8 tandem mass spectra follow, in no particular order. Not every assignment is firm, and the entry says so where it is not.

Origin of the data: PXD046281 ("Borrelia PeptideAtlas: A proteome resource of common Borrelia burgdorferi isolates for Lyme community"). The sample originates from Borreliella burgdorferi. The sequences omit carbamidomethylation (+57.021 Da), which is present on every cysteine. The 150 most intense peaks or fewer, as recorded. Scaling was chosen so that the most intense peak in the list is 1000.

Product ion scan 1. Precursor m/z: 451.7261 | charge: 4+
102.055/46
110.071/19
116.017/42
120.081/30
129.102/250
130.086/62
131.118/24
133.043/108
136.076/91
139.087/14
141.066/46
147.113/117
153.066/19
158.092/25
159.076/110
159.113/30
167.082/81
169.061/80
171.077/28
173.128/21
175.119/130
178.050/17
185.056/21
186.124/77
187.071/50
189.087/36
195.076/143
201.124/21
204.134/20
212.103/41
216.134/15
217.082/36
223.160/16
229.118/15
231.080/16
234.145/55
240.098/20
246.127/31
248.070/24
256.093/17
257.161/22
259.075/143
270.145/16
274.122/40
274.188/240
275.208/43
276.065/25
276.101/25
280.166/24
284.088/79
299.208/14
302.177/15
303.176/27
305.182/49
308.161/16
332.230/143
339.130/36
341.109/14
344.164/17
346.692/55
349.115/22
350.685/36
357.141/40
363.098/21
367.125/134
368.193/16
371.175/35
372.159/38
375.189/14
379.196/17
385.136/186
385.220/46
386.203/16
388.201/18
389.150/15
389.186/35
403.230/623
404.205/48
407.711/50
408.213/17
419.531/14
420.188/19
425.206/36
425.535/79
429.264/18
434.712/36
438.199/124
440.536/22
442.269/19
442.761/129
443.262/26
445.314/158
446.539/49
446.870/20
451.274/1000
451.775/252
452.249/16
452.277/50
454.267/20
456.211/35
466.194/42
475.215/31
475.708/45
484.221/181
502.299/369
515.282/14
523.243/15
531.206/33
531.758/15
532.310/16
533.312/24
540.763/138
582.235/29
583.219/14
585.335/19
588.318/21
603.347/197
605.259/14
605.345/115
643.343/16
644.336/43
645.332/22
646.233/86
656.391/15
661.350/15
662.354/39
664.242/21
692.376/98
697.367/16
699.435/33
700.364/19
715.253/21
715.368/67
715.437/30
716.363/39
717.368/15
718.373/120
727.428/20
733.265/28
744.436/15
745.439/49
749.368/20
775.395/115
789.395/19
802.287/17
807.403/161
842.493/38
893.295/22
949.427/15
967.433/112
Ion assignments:
102.055	imm E
120.081	imm F
158.092	y1-17
175.119	y1
257.161	y2-17
274.188	y2
299.208	internal LGK
302.177	y5(2+)
350.685	y6-18(2+)
379.196	y7-18(2+)
385.220	y3-18
386.203	y3-17
388.201	y7(2+)
403.230	y3
502.299	y4
585.335	y5-18
603.347	y5
700.364	y6-18
718.373	y6
775.395	y7
Candidate peptides:
1) (pyro)-EDFIN(deam)LGKEGDTVEVR, more likely than not
2) (pyro)-EDFINLGKEGDTVEVR via the M+1 peak, less likely
Neutral mass: 1802.875 Da

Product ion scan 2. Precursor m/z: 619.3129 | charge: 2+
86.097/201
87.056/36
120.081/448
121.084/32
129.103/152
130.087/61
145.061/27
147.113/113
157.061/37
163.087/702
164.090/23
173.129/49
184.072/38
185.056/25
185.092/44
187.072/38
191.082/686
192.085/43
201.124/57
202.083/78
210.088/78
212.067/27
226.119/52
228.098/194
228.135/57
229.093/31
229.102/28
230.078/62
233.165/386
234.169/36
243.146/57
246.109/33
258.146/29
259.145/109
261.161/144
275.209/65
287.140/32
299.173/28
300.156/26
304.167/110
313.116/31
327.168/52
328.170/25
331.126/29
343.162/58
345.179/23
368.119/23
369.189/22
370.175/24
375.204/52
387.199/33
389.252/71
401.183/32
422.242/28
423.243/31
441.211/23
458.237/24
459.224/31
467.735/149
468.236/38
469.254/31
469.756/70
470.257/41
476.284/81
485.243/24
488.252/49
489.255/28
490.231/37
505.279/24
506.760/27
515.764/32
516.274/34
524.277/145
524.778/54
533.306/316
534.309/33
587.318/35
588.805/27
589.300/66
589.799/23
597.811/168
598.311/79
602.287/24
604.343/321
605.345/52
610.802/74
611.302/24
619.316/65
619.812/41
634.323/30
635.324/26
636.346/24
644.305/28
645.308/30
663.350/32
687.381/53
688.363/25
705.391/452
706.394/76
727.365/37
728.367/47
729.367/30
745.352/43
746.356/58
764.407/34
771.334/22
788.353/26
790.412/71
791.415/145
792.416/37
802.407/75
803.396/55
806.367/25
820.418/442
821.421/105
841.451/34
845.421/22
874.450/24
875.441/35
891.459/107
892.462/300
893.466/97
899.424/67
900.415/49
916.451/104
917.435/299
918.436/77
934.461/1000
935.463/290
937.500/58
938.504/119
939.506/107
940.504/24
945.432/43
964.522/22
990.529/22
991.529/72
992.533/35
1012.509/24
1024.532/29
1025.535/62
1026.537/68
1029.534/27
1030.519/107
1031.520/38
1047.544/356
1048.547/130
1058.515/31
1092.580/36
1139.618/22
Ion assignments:
86.097	imm L/I
87.056	imm N
120.081	imm F
121.084	imm F+i
129.103	y1-18
130.087	y1-17
145.061	internal GS
147.113	y1
184.072	internal SN-18
202.083	internal SN
228.135	internal LN
230.078	internal ND
243.146	internal NK
275.209	y2
313.116	internal NDT-18
331.126	internal NDT
343.162	internal LND
387.199	internal GSNK
389.252	y3
459.224	y9-17(2+)
467.735	y9(2+)
468.236	y9(2+)+i
476.284	y4
515.764	y10-17(2+)
516.274	y5-17
524.277	y10(2+)
524.778	y10(2+)+i
533.306	y5
534.309	y5+i
587.318	y6-17
604.343	y6
605.345	y6+i
687.381	y7-18
688.363	y7-17
705.391	y7
706.394	y7+i
802.407	y8-18
803.396	y8-17
820.418	y8
821.421	y8+i
916.451	y9-18
917.435	y9-17
918.436	y9-17+i
934.461	y9
935.463	y9+i
1029.534	y10-18
1030.519	y10-17
1031.520	y10-17+i
1047.544	y10
1048.547	y10+i
Candidate peptides:
1) (ac)-FLNDTAGSNKK via the M+1 peak, almost certain
Bonds covered: 10 of 10 | Neutral mass: 1236.611 Da (M+1 peak) | Residues whose order the peaks leave open: none

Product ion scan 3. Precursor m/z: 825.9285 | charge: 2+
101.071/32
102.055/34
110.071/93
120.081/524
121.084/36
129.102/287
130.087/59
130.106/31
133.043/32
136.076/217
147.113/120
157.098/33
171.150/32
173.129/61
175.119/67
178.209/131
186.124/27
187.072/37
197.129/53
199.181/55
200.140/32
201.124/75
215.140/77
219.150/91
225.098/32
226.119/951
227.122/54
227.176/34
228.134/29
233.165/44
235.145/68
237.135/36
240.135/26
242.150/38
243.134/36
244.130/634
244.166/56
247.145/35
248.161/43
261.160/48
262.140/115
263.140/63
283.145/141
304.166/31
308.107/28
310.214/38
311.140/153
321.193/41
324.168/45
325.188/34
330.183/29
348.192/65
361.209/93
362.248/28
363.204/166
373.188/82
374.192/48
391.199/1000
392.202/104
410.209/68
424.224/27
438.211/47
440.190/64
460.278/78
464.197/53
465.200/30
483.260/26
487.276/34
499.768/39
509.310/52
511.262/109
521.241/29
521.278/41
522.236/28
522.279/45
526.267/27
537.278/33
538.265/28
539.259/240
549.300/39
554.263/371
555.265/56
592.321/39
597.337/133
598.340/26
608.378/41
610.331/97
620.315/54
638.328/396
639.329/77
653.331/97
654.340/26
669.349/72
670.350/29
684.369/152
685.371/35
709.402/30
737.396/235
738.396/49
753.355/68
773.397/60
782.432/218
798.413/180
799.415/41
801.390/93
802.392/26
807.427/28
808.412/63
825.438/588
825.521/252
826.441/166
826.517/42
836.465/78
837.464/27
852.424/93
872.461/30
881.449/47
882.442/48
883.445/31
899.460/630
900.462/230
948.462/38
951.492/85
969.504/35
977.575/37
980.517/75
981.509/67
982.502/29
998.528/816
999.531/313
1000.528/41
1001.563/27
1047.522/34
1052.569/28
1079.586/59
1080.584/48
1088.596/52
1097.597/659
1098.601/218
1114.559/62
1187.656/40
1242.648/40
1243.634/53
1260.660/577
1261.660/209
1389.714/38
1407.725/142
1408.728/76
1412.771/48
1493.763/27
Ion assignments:
102.055	a1
110.071	imm H
120.081	imm F
121.084	imm F+i
129.102	y1-18
130.087	y1-17
130.106	y1-18+i
136.076	imm Y
147.113	y1
173.129	internal VT-28
201.124	internal VT
215.140	a2
225.098	internal SH
233.165	internal LF-28
235.145	internal YV-28
237.135	internal HV
243.134	b2
244.130	y2-18
261.160	internal LF
262.140	y2
263.140	internal YV
283.145	internal FY-28
311.140	internal FY
324.168	internal SHV
361.209	y3
391.199	y7-17(2+)
410.209	internal FYV
424.224	internal LFY
438.211	internal NSHV
440.190	internal TNSH
460.278	y4
499.768	y9(2+)
549.300	y10(2+)
597.337	y5
598.340	y5+i
684.369	y6
685.371	y6+i
798.413	y7
799.415	y7+i
825.438	p(2+)
881.449	y8-18
882.442	y8-18+i
883.445	y8-18+2i
899.460	y8
900.462	y8+i
980.517	y9-18
981.509	y9-18+i
982.502	y9-18+2i
998.528	y9
999.531	y9+i
1000.528	y9+2i
1079.586	y10-18
1080.584	y10-18+i
1097.597	y10
1098.601	y10+i
1242.648	y11-18
1243.634	y11-17
1260.660	y11
1261.660	y11+i
1389.714	y12-18
1407.725	y12
1408.728	y12+i
Candidate peptides:
1) (ac)-SLFYVVTNSHVVDK via the M+1 peak, almost certain
Bonds covered: 12 of 13 | Neutral mass: 1649.842 Da (M+1 peak) | Residues whose order the peaks leave open: S1-L2

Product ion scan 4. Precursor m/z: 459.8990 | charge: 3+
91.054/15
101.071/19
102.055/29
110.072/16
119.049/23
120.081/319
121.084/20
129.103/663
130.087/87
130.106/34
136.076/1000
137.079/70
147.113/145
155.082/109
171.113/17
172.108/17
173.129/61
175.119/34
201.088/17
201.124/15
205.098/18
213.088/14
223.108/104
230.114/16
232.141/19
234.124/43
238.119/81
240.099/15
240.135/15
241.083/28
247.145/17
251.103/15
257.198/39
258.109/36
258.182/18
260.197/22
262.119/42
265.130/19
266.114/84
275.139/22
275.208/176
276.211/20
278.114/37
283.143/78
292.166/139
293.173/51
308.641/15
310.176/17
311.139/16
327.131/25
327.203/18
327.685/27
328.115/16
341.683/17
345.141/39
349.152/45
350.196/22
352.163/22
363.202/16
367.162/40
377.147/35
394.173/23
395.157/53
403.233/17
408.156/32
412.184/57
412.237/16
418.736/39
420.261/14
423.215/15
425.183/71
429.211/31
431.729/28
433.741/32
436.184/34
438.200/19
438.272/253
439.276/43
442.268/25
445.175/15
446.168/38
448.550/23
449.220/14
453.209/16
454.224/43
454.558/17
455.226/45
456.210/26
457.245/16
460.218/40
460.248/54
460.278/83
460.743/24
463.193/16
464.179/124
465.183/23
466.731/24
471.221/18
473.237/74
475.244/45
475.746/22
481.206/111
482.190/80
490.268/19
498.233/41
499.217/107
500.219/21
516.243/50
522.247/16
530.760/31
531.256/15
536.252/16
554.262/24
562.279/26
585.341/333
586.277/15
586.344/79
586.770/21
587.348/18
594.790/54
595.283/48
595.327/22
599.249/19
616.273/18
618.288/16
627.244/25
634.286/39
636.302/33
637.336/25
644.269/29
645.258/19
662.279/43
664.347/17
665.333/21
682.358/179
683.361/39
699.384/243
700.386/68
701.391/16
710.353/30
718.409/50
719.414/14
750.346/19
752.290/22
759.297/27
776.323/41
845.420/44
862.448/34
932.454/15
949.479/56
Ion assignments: no assignments
Candidate peptides: no peptide assigned
Neutral mass: 1376.675 Da

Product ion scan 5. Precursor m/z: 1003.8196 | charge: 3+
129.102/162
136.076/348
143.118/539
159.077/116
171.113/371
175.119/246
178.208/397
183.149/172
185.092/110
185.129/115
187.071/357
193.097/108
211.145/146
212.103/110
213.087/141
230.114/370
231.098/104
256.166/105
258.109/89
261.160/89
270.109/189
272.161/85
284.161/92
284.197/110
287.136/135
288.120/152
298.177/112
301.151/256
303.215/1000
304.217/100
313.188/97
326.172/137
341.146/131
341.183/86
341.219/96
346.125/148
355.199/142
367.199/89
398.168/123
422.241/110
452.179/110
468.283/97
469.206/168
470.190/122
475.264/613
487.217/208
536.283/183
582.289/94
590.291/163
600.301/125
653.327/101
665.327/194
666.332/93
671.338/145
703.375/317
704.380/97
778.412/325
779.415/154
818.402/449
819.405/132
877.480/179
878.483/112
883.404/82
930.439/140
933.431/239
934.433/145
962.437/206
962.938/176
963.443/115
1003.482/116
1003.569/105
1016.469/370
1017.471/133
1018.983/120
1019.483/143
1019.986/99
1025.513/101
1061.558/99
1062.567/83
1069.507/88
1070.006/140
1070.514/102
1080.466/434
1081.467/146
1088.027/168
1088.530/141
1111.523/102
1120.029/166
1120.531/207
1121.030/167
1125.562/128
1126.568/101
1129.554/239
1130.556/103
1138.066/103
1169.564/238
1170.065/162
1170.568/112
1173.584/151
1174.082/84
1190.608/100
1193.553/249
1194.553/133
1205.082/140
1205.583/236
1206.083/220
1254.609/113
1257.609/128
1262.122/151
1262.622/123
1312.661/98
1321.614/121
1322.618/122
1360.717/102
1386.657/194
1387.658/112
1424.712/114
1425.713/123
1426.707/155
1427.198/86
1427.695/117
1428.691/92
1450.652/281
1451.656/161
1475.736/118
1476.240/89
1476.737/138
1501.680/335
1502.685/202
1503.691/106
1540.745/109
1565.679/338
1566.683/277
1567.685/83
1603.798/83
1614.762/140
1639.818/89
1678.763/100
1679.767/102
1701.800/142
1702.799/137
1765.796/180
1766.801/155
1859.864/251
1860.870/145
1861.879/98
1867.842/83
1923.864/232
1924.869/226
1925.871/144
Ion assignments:
143.118	internal AV-28
159.077	a2
171.113	internal AV
175.119	y1
185.129	internal AL
187.071	b2
212.103	internal TQ-18
213.087	internal ET-18
230.114	internal TQ
231.098	internal ET
256.166	internal ALA
258.109	internal EQ
270.109	b3-18
272.161	internal AVT
284.197	internal LAV
287.136	y5-17(2+)
288.120	b3
301.151	internal TQA
303.215	y2
304.217	y2+i
313.188	internal QAL
398.168	b4-18
469.206	b5-18
470.190	b5-17
475.264	y4
487.217	b5
582.289	b6-18
590.291	y5
600.301	b6
653.327	b7-18
671.338	b7
703.375	y6
704.380	y6+i
818.402	y7
819.405	y7+i
883.404	y15(2+)
930.439	y17-64(2+)
933.431	y8
934.433	y8+i
962.437	y17(2+)
962.938	y17(2+)+i
963.443	y17(2+)+2i
1003.482	p(3+)
1016.469	y9-64
1017.471	y9-64+i
1018.983	y18(2+)
1019.483	y18(2+)+i
1019.986	y18(2+)+2i
1069.507	y19(2+)
1070.006	y19(2+)+i
1070.514	y19(2+)+2i
1080.466	y9
1081.467	y9+i
1088.027	y20-64(2+)
1088.530	y20-64(2+)+i
1111.523	y20-17(2+)
1120.029	y20(2+)
1120.531	y20(2+)+i
1121.030	y20(2+)+2i
1129.554	y10-64
1130.556	y10-64+i
1169.564	y21(2+)
1170.065	y21(2+)+i
1170.568	y21(2+)+2i
1193.553	y10
1194.553	y10+i
1205.082	y22(2+)
1205.583	y22(2+)+i
1206.083	y22(2+)+2i
1257.609	y11-64
1321.614	y11
1322.618	y11+i
1386.657	y12-64
1387.658	y12-64+i
1450.652	y12
1451.656	y12+i
1501.680	y13-64
1502.685	y13-64+i
1503.691	y13-64+2i
1565.679	y13
1566.683	y13+i
1567.685	y13+2i
1614.762	y14-64
1678.763	y14
1679.767	y14+i
1701.800	y15-64
1702.799	y15-64+i
1765.796	y15
1766.801	y15+i
1859.864	y17-64
1860.870	y17-64+i
1861.879	y17-64+2i
1923.864	y17
1924.869	y17+i
1925.871	y17+2i
Candidate peptides:
1) GETQALAVTTLGTSIDEQIM(ox)DDIDGDKR via the M+1 peak, almost certain
Bonds covered: 23 of 27 | Neutral mass: 3008.437 Da (M+1 peak) | Residues whose order the peaks leave open: G1-E2, Q4-A5, G12-T13, G25-D26

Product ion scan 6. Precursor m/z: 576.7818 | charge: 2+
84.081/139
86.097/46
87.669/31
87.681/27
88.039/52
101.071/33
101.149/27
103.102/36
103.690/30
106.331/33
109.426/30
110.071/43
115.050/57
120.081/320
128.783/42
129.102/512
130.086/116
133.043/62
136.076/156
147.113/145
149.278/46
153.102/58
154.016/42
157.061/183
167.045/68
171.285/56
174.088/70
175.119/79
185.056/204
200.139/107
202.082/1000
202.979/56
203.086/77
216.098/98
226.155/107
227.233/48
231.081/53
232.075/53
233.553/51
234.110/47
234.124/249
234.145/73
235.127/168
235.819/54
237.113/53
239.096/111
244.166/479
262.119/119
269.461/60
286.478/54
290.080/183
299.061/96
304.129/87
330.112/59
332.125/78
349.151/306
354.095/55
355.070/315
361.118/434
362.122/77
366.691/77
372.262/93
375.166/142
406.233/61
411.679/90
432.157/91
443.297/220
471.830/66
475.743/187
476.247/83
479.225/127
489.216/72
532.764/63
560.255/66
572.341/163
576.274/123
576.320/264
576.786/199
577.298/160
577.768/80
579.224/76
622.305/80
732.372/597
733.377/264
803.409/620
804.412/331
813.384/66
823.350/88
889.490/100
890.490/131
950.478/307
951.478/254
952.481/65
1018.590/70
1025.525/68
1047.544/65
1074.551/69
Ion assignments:
84.081	imm K-17
120.081	imm F
129.102	y1-18
130.086	y1-17
133.043	imm C(cam)
147.113	y1
174.088	a2
185.056	b2-17
200.139	internal AK
202.082	b2
203.086	b2+i
226.155	y2-18
232.075	internal AC
234.124	internal NF-28
244.166	y2
262.119	internal NF
290.080	internal CE
332.125	b3-17
349.151	b3
361.118	internal ACE
362.122	internal ACE+i
366.691	y6(2+)
372.262	y3
432.157	internal ACEA
443.297	y4
475.743	y8(2+)
476.247	y8(2+)+i
489.216	internal CEAK
532.764	y9(2+)
572.341	y5
576.274	p(2+)
576.786	p(2+)+i
732.372	y6
733.377	y6+i
803.409	y7
804.412	y7+i
950.478	y8
951.478	y8+i
952.481	y8+2i
Candidate peptides:
1) SNFACEAKPK via the M+1 peak, almost certain
Bonds covered: 9 of 9 | Neutral mass: 1151.549 Da (M+1 peak) | Residues whose order the peaks leave open: none

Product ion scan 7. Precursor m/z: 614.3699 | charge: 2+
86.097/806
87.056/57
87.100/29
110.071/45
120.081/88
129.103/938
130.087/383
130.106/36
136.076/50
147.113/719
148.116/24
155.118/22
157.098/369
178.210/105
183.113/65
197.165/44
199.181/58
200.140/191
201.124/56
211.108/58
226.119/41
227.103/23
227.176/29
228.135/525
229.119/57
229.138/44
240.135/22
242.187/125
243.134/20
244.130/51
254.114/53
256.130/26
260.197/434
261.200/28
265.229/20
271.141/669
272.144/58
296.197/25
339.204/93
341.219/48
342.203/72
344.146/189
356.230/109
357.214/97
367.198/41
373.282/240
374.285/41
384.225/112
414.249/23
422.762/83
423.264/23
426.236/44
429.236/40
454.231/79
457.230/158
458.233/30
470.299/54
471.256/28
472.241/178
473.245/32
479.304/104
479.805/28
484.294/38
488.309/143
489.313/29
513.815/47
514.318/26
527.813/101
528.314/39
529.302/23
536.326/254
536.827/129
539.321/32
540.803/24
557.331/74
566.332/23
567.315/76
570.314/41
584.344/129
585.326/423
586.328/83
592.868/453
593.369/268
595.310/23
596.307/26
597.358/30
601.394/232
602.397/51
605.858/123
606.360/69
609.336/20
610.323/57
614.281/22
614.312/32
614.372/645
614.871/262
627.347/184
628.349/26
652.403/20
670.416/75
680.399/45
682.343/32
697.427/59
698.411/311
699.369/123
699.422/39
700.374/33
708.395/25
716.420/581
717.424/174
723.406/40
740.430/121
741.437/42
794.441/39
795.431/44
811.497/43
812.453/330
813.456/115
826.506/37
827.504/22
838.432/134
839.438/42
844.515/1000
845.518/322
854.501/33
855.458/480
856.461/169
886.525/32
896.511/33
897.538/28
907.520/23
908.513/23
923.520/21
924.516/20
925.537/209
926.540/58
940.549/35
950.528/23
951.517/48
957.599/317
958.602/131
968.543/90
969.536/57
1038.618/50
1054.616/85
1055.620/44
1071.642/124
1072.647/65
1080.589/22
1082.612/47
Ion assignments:
86.097	imm L/I
87.100	imm L/I+i
129.103	y1-18
130.087	y1-17
130.106	y1-18+i
147.113	y1
148.116	y1+i
199.181	internal IL-28
201.124	internal N(deam)I-28
227.176	internal IL
229.119	internal N(deam)I
242.187	y2-18
243.134	a2
244.130	internal KD
260.197	y2
261.200	y2+i
342.203	internal IDI
344.146	internal DID
357.214	internal N(deam)IK
373.282	y3
374.285	y3+i
414.249	y7-17(2+)
422.762	y7(2+)
423.264	y7(2+)+i
457.230	internal DIDI
458.233	internal DIDI+i
470.299	y4-18
472.241	internal N(deam)IKD
473.245	internal N(deam)IKD+i
479.304	y8(2+)
479.805	y8(2+)+i
488.309	y4
489.313	y4+i
527.813	y9-18(2+)
528.314	y9-18(2+)+i
601.394	y5
602.397	y5+i
614.372	p(2+)
614.871	p(2+)+i
698.411	y6-18
699.422	y6-18+i
716.420	y6
717.424	y6+i
826.506	y7-18
827.504	y7-18+i
844.515	y7
845.518	y7+i
950.528	b8-18
957.599	y8
958.602	y8+i
1054.616	y9-18
1055.620	y9-18+i
Candidate peptides:
1) (ac)-LN(deam)IKDIDILK, highly likely
Bonds covered: 8 of 9 | Neutral mass: 1226.725 Da | Residues whose order the peaks leave open: L1-N2

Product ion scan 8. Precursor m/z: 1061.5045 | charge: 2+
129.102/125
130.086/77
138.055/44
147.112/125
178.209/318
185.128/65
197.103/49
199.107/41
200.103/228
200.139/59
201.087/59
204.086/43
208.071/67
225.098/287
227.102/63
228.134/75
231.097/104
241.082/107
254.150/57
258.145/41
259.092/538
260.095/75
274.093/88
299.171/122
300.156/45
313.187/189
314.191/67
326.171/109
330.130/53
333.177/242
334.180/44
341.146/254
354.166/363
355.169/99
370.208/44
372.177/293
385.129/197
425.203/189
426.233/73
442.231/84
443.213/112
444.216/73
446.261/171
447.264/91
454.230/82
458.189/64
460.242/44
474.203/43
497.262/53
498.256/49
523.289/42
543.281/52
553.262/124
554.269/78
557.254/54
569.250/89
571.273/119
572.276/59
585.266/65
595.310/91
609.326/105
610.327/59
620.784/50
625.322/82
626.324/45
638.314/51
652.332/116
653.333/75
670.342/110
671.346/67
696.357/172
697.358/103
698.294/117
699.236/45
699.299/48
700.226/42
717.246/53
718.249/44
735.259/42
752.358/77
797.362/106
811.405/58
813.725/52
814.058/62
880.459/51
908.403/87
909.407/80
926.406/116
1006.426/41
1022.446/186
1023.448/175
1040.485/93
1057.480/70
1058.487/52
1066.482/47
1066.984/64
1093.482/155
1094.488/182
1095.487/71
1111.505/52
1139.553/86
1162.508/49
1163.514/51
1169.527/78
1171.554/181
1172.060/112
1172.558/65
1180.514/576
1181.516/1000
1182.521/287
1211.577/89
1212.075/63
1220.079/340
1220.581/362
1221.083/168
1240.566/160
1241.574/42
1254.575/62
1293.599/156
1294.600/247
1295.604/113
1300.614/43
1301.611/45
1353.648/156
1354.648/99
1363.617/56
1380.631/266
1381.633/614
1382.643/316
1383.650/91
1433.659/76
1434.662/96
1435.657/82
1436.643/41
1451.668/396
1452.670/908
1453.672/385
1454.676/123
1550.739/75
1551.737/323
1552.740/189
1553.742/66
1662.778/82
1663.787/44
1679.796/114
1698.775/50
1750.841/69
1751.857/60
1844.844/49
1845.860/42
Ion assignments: no assignments
Candidate peptides: no confident match
Neutral mass: 2120.994 Da